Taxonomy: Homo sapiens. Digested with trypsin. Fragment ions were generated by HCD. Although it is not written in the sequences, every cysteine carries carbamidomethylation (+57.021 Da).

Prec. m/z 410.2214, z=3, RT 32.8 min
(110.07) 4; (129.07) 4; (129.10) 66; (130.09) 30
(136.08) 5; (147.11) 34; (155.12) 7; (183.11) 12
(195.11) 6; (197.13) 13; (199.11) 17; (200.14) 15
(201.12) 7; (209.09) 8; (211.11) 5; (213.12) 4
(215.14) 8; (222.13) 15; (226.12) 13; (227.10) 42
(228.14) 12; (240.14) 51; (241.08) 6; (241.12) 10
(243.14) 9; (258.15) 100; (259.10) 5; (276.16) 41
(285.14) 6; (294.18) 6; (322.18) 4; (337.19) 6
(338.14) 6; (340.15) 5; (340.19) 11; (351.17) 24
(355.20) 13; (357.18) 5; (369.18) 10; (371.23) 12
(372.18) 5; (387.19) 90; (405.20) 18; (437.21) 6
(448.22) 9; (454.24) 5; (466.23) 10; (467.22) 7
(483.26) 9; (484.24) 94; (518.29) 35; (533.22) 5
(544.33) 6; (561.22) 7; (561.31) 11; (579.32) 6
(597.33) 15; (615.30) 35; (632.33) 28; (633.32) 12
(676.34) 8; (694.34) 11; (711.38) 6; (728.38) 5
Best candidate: KEPEINIEEK, probability 99%
Mods: none
Molecular formula: C53H89N13O20
Calculated monoisotopic mass: 1227.6347 Da
Precursor neutral mass: 1227.642 Da
Residues whose order the peaks leave open: K1-E2
Fragment annotation:
* 258.15 = b_2
* 484.24 = b_4
* 387.19 = y_3-H2O
* 129.10 = y_1-H2O
* 240.14 = b_2-H2O
* 227.10 = internal EP
* 276.16 = y_2
* 518.29 = y_4
* 615.30 = y_5-NH3
* 147.11 = y_1
* 130.09 = y_1-NH3
* 632.33 = y_5
* 405.20 = y_3
* 199.11 = internal EP-CO
* 597.33 = b_5
* 200.14 = internal IN-CO
* 355.20 = b_3
* 228.14 = internal IN
* 340.19 = internal PEI
* 694.34 = b_6-NH3
* 241.12 = b_2-NH3
* 466.23 = b_4-H2O
* 243.14 = internal EI
* 215.14 = internal EI-CO
* 209.09 = internal EP-H2O
* 467.22 = b_4-NH3
* 711.38 = b_6
* 337.19 = b_3-H2O
* 241.08 = internal EE-H2O
* 579.32 = b_5-H2O
* 454.24 = internal PEIN
* 728.38 = y_6-NH3
* 259.10 = internal EE
* 357.18 = internal EIN
* 372.18 = internal IEE
* 322.18 = internal PEI-H2O